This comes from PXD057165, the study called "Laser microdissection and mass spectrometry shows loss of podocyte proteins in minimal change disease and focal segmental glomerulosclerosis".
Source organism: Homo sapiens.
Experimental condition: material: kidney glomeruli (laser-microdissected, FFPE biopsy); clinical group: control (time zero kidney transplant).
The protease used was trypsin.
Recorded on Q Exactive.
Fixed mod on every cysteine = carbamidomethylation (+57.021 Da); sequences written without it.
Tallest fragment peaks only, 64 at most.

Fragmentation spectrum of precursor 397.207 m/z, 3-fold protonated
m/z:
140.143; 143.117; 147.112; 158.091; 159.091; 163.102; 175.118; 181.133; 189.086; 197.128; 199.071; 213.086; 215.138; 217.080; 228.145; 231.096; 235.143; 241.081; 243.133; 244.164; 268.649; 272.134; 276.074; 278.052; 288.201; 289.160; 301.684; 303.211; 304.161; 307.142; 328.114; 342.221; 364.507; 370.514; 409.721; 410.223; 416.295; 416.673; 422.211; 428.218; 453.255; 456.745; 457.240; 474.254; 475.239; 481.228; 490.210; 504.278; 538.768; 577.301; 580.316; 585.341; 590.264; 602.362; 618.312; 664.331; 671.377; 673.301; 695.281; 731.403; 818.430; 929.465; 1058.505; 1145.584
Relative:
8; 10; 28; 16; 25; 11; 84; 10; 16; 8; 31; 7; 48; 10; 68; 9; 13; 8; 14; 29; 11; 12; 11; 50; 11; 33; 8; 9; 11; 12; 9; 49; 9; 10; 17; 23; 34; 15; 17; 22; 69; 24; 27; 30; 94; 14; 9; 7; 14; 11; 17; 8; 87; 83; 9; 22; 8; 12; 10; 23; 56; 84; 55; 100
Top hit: LEESEGELRK, confident, 99%
Modified residues: none
Chemical formula: C49H84N14O20
Calculated mass: 1188.5986 Da
Intensity explained: 28%
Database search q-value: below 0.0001
Protein: Cingulin-like protein 1 (CGNL1, Q0VF96)
Position in protein: 672-681
Explained peaks:
147.112 → y1
215.138 → a2
243.133 → b2
301.684 → y5(2+)
303.211 → y2
409.721 → y7(2+)
416.295 → y3
538.768 → y9(2+)
585.341 → y5-17
602.362 → y5
731.403 → y6
818.430 → y7
929.465 → y8-18
1058.505 → y9-18